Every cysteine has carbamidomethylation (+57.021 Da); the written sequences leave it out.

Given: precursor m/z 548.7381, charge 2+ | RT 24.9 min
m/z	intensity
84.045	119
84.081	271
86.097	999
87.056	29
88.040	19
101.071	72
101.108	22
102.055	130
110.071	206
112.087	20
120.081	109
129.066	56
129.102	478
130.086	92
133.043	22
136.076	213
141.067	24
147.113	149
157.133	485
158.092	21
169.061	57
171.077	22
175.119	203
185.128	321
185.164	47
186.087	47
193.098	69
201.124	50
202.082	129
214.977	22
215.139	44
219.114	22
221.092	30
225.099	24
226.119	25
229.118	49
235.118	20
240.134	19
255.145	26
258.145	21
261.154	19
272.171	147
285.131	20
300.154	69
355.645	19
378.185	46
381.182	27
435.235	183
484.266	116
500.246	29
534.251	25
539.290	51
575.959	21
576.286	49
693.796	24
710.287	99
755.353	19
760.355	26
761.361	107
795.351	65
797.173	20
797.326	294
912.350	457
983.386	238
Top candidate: LADSCDYPR, very high
Modifications: only the fixed ones | Molecular formula: C45H69N13O17S | Monoisotopic mass: 1095.4655 Da | Precursor error: -3.5 ppm | Backbone bonds with an ion: 7 of 8
Annotation: immonium L/I (86.10), immonium D (88.04), immonium R-NH3 (112.09), immonium C(cam) (133.04), immonium Y (136.08), a2 (157.13), y1-NH3 (158.09), y1 (175.12), b2 (185.13), y2-NH3 (255.15), y2 (272.17), b3 (300.15), y5++ (355.65), y3 (435.24), y5 (710.29), y6 (797.33), y7 (912.35), y8 (983.39)

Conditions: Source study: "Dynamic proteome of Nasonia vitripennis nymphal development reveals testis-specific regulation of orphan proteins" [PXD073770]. The sample was prepared from Nasonia vitripennis. Protease for the digest: trypsin. The instrument used was Q Exactive HF.